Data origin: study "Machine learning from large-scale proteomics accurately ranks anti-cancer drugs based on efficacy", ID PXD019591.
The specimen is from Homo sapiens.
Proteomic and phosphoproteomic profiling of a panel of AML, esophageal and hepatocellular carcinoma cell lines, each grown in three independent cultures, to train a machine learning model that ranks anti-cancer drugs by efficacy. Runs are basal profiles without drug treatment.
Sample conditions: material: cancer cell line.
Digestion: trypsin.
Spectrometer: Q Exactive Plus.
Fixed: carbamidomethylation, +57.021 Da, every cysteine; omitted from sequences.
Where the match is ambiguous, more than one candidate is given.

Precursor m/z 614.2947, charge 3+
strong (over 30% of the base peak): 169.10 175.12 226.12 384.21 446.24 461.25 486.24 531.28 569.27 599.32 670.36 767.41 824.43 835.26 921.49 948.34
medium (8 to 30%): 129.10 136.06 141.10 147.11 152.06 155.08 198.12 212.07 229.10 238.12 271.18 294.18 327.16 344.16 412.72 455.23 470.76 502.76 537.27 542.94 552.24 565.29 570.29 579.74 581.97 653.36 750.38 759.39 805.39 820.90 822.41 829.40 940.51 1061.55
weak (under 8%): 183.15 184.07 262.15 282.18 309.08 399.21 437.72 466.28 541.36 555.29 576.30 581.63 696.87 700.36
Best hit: PQTQNLGT(+79.97)PGPALSHSR (confidence 0.99)
Mods: phosphorylation on T8 | Protein: Vinexin (SORBS3, O60504) | Protein positions: 578-594 | Protein's organism: Homo sapiens | Residues whose order the peaks leave open: P1-Q2, L6-T8
Peaks accounted for:
141.10  int PA-28
155.08  int PG
169.10  int PA
175.12  y1
198.12  a2
226.12  b2
262.15  y2
282.18  int PAL
327.16  b3
344.16  int TQN
384.21  y7^2
399.21  y3
412.72  y8^2
455.23  b4
461.25  y9^2
486.24  y4
502.76  y10-98^2
531.28  y11-98^2
552.24  b5-17
569.27  b5
581.63  parent-98^3
581.97  parent-98^3 M+1
599.32  y5
670.36  y6
750.38  y7-17
759.39  y15-98^2
767.41  y7
822.41  b8-98
824.43  y8
921.49  y9
1061.55  y11-98